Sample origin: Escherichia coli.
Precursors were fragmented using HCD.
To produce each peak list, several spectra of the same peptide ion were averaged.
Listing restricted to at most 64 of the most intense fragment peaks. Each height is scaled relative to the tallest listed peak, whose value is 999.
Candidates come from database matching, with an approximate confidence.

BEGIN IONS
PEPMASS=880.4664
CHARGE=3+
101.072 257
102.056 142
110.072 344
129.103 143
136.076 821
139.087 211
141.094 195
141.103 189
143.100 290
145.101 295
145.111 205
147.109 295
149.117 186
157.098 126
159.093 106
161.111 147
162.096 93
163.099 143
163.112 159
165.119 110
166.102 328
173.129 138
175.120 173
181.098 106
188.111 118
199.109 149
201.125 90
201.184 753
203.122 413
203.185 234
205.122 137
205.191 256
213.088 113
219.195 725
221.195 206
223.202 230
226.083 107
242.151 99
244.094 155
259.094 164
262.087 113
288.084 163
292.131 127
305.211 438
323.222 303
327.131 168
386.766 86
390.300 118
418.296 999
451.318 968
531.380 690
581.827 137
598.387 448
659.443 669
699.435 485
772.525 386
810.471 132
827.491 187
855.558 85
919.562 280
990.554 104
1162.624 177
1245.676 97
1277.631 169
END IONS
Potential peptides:
#1 [+304.2054]-LIQLM[+15.9949]NETVDGDYQTFK[+304.2054] (confidence 99%)
Mods: an iTRAQ 8-plex tag on the N-terminus, oxidation on M5 and an iTRAQ 8-plex tag on K17; Molecular formula: C103[13C]14H187N27[15N]2O37S; Bonds covered: 11 of 16; Protein: Pyruvate dehydrogenase E1 component (aceE, P0AFG8); Residues: 311-327; Order taken from the database: N6-V9, D10-D12
Peak annotations:
m/z 101.07: immonium Q
m/z 102.06: immonium E
m/z 136.08: immonium Y
m/z 173.13: TV-CO internal
m/z 201.13: TV internal
m/z 226.08: NE-H2O internal
m/z 242.15: IQ internal
m/z 244.09: NE internal
m/z 262.09: M[+15.9949]N internal
m/z 288.08: DGD internal
m/z 292.13: YQ internal
m/z 305.21: intact tag
m/z 390.30: a1
m/z 418.30: b1
m/z 451.32: y1
m/z 531.38: b2
m/z 598.39: y2
m/z 659.44: b3
m/z 699.44: y3
m/z 772.53: b4
m/z 810.47: y4-NH3
m/z 827.49: y4
m/z 855.56: b5-CH4SO
m/z 919.56: b5
m/z 990.55: y5
m/z 1245.68: b8-H2O
m/z 1277.63: y8